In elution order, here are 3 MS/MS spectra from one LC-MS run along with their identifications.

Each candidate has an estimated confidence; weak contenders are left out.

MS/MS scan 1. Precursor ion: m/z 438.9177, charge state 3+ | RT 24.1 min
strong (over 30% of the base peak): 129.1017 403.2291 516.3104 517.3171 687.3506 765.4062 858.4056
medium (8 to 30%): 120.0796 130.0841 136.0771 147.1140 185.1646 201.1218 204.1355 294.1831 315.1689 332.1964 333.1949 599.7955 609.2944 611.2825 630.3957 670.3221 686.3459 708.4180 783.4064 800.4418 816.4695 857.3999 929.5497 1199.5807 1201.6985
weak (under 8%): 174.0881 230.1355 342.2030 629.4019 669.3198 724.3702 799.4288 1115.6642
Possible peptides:
1. NSGKLDALIAQGK | secure, 99%
Modifications: none | Calculated mass: 1313.7303 Da | Cleavages seen: 6 of 12 | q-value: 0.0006
Explained peaks:
- y1-H2O, 129.1017
- y1-NH3, 130.0841
- y1, 147.1140
- a2, 174.0881
- y2, 204.1355
- y3-NH3, 315.1689
- y3, 332.1964
- y7-NH3²⁺, 342.2030
- y4, 403.2291
- y5, 516.3104
- y6, 629.4019
- b7-NH3, 669.3198
- b7, 686.3459
- b8, 799.4288

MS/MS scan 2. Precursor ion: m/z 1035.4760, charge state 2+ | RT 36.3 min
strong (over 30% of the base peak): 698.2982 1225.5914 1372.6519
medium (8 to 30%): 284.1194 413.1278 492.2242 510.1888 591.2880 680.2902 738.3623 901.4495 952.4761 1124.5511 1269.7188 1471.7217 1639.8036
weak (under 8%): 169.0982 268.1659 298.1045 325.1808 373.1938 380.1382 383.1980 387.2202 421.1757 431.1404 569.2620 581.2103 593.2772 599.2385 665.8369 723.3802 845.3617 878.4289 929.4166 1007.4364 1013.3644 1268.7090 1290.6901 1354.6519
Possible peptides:
1. EGEDPAVFTGDTLFVAGC(+57.02)GK | probable, 90%
Modifications: carbamidomethylation on C18 | Calculated mass: 2068.9412 Da | Cleavages seen: 9 of 19 | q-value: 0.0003
Explained peaks:
- int PA, 169.0982
- int PAV, 268.1659
- b3-H2O, 298.1045
- b4-H2O, 413.1278
- b4, 431.1404
- y5, 492.2242
- b5-H2O, 510.1888
- b6-H2O, 581.2103
- y6, 591.2880
- b6, 599.2385
- b7-H2O, 680.2902
- b7, 698.2982
- y7, 738.3623
- b8, 845.3617
- y9, 952.4761
- y11, 1124.5511
- y12, 1225.5914
- y13-H2O, 1354.6519
- y13, 1372.6519
- y14, 1471.7217
- y16, 1639.8036

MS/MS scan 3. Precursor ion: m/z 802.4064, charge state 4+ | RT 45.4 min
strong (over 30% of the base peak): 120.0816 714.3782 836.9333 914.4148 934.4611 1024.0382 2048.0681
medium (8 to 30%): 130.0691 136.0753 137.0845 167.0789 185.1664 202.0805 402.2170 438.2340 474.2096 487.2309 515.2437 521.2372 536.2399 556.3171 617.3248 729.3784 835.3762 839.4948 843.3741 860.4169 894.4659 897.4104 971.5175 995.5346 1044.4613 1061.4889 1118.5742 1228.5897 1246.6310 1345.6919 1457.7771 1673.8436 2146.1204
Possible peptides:
1. LVDTNGAGDAFVGGFLSQLVQEKPIEDC(+57.02)VK | probable, 90%
Modifications: carbamidomethylation on C28 | Calculated mass: 3205.5965 Da | Cleavages seen: 9 of 29 | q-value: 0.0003
Explained peaks:
- F immonium, 120.0816
- a2, 185.1664
- y4, 521.2372
- y12²⁺, 729.3784
- y14²⁺, 836.9333
- b9, 843.3741
- y7, 860.4169
- b10-NH3, 897.4104
- b10, 914.4148
- y17²⁺, 995.5346
- y18²⁺, 1024.0382
- b11-NH3, 1044.4613
- b11, 1061.4889
- y10-NH3, 1228.5897
- y12, 1457.7771
- y19, 2146.1204

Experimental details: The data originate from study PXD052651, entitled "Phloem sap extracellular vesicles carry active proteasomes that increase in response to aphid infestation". Sample source (organism): Cucumis melo var. momordica. Conditions of this sample: material: phloem sap extracellular vesicles. Digestion protease: trypsin. Acquisition instrument: TripleTOF 5600.